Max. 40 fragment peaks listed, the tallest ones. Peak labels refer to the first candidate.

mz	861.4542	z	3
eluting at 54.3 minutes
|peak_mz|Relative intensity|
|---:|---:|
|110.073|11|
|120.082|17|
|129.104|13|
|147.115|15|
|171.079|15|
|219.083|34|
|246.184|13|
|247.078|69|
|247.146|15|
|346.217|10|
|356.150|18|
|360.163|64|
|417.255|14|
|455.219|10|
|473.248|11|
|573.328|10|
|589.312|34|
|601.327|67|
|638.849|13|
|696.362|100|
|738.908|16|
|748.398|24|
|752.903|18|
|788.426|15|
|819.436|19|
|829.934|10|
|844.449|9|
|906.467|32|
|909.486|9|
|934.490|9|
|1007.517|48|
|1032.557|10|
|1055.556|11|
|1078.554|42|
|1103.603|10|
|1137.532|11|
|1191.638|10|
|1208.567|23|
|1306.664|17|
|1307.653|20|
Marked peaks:
imm(H)	110.073
imm(F)	120.082
y1-H2O	129.104
y1	147.115
a2	219.083
y2	246.184
b2	247.078
internal-PEE	356.150
b3	360.163
internal-PEEV	455.219
b4	473.248
b10 2+	589.312
y5	601.327
b11 2+	638.849
b12 2+	696.362
y6	748.398
b13 2+	752.903
b14 2+	788.426
y7	819.436
b15-H2O 2+	829.934
y8	906.467
y17 2+	934.490
y9	1007.517
y19 2+	1055.556
y10	1078.554
y11	1191.638
y12	1306.664
Proposed peptide: DMLLNKPIHDVDIATSAFPEEVK
Confidence in the match: 99%
Other candidates: none
Molecular formula: C115H184N28O37S | Intensity explained: 81% | Precursor neutral mass: 2581.341 Da | Order taken from the database: D1-M2, N5-K6, P7-D10, P19-E21
Likely co-fragmented peptide: FVVAVADENYNVVER [z=2] - b2 247.146, b3 346.217, b4 417.255, y9 1137.532, y10 1208.567

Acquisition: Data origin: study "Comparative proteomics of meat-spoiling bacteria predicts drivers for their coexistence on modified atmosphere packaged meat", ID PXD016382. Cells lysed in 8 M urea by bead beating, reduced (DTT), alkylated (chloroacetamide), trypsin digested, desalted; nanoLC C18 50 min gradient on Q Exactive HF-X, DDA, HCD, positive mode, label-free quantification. Sample conditions: material: bacterial cells; medium: meat simulation medium; time: exponential growth phase. Protease: trypsin. These are HCD spectra acquired on Q Exactive HF-X.